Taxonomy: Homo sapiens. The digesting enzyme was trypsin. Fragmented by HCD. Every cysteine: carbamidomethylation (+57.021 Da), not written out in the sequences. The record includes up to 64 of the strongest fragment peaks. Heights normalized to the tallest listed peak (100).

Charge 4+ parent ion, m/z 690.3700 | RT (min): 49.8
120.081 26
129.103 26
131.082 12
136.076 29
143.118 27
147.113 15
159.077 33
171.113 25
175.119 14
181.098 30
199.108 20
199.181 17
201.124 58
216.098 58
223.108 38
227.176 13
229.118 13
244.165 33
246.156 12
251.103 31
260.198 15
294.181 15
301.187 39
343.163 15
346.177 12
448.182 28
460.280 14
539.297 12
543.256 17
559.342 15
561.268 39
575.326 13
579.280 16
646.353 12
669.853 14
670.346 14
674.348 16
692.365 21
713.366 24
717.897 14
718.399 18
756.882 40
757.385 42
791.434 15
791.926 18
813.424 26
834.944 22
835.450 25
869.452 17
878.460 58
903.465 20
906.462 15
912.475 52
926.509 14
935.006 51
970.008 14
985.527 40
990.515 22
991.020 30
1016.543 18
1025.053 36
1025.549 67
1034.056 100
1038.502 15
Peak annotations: y1 147.11 | y2 244.17 | y12++ 717.90 | y13++ 791.43 | y14++ 834.94 | y15++ 878.46 | y16++ 935.01 | y17++ 985.53 | y18++ 1034.06 | b2 159.08 | b3 216.10 | b6 579.28 | b7 692.37 | y1-H2O 129.10 | y15-H2O++ 869.45 | y18-H2O++ 1025.05 | y18-NH3++ 1025.55 | b6-H2O 561.27 | b7-H2O 674.35 | a2 131.08 | int. GI-CO 143.12 | int. GI 171.11 | int. PT-H2O 181.10 | int. PT 199.11 | int. IS 201.12 | int. SY-CO 223.11 | int. SY 251.10 | imm(F) 120.08 | imm(Y) 136.08 | y12++ iso1 718.40 | y14++ iso1 835.45
Peptide matches: {"TGGISYIPTLSSFNLFSSSKRRDPK": 0.99}
Mods: none
Theoretical neutral mass: 2757.4450 Da
Precursor mass error: +2.1 ppm
Stretches of unproven order: T1-G2, I4-Y6, N14-D23